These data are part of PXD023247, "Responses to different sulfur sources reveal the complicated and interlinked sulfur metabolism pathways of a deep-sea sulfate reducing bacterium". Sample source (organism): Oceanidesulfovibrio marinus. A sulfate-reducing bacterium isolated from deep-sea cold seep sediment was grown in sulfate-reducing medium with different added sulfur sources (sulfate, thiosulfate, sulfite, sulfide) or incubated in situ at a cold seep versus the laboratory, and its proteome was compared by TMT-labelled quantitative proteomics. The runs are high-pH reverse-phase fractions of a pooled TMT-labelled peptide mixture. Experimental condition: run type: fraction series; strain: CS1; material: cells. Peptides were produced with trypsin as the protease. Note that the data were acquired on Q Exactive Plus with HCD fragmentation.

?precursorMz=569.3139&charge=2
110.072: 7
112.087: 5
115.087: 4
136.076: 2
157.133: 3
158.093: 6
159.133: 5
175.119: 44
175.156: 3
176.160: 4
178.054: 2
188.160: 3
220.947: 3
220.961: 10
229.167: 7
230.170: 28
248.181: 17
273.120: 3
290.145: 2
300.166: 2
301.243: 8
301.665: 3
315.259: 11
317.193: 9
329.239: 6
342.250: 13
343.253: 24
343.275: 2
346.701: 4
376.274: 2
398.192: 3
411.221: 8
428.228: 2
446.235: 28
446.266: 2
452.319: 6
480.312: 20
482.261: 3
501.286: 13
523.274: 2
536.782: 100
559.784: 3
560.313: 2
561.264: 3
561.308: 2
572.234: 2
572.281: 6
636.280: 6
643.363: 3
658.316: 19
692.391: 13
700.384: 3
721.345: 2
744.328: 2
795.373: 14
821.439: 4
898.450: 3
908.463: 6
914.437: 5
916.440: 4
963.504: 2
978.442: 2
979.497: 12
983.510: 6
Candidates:
#1 (tmt)-LHPDEAAR [0.99]
Calculated monoisotopic mass: 1136.6141 Da
Matched intensity: 49%
Precursor neutral mass: 1136.613 Da
Matched peaks:
110.072: 7 "Imm-H"
112.087: 5 "Imm-R-17"
115.087: 4 "none"
136.076: 2 "none"
157.133: 3 "none"
158.093: 6 "y1-17"
159.133: 5 "none"
175.119: 44 "y1"
175.156: 3 "none"
176.160: 4 "none"
178.054: 2 "none"
188.160: 3 "none"
220.947: 3 "none"
220.961: 10 "none"
229.167: 7 "none"
230.170: 28 "tag ion"
248.181: 17 "none"
273.120: 3 "none"
290.145: 2 "none"
300.166: 2 "y3-17"
301.243: 8 "none"
301.665: 3 "none"
315.259: 11 "a1"
317.193: 9 "y3"
329.239: 6 "none"
342.250: 13 "none"
343.253: 24 "b1"
343.275: 2 "none"
346.701: 4 "b4^2"
376.274: 2 "none"
398.192: 3 "y7^2"
411.221: 8 "b5^2"
428.228: 2 "y4-18"
446.235: 28 "y4"
446.266: 2 "none"
452.319: 6 "a2"
480.312: 20 "b2"
482.261: 3 "b7^2"
501.286: 13 "none"
523.274: 2 "none"
536.782: 100 "none"
559.784: 3 "none"
560.313: 2 "precursor-18^2"
561.264: 3 "y5"
561.308: 2 "none"
572.234: 2 "none"
572.281: 6 "none"
636.280: 6 "none"
643.363: 3 "none"
658.316: 19 "y6"
692.391: 13 "b4"
700.384: 3 "none"
721.345: 2 "none"
744.328: 2 "none"
795.373: 14 "y7"
821.439: 4 "b5"
898.450: 3 "none"
908.463: 6 "none"
914.437: 5 "none"
916.440: 4 "none"
963.504: 2 "b7"
978.442: 2 "none"
979.497: 12 "none"
983.510: 6 "none"
Likely co-fragmented peptide: (tmt)-VGDAAGM(ox)DR [z=2] - y2 = 290.145, b3 = 501.286, y6 = 636.280, b5 = 643.363, b6 = 700.384